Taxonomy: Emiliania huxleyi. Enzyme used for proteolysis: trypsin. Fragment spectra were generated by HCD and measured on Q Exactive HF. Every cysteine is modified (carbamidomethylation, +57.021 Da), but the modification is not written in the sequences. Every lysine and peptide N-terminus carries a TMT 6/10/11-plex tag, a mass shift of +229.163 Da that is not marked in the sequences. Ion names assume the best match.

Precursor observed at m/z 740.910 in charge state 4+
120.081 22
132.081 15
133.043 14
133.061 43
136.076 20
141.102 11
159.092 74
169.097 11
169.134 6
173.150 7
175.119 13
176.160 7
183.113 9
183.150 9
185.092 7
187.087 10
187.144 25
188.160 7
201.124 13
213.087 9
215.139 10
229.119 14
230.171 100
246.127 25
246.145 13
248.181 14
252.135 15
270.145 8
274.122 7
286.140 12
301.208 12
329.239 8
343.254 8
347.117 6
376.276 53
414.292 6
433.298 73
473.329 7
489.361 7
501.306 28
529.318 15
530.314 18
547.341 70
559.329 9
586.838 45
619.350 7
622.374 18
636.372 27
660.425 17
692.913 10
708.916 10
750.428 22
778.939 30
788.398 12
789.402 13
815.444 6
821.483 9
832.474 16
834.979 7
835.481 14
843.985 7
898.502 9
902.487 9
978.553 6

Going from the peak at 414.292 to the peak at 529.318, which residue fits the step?
Subtraction gives 115.026, which matches the residue mass of aspartate (D) (115.027).

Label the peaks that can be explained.
230.171: whole tag
159.092: immonium W
433.298: y2
547.341: y3
376.276: y1
586.838: b7²⁺
778.939: b11²⁺
501.306: b5²⁺
636.372: b8²⁺
246.127: int(CI-CO)
750.428: b10²⁺
530.314: y3-NH3
660.425: y4
832.474: y6
529.318: b3
835.481: b12²⁺
133.043: immonium C(cam)
229.119: int(LD)
201.124: int(LD-CO)
301.208: b1
286.140: int(IDG)
692.913: b9²⁺
274.122: int(CI)
414.292: b2
347.117: int(WC)
815.444: y6-NH3

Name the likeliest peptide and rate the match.
1. ALDKDGNVIDGLWCIGDLNGK	secure, 99%

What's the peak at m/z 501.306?
The peak at m/z 501.306 is the ion b5²⁺, which here means the first 5 residues (ALDKD), charge 2+.

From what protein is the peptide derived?
Putative Lipoamide dehydrogenase 1 (DLD2, R1E5W6), residues 343 to 363.

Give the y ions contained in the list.
y1, y2, y3, y4 and y6.

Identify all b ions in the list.
b1, b2, b3, b5, b7, b8, b9, b10, b11 and b12.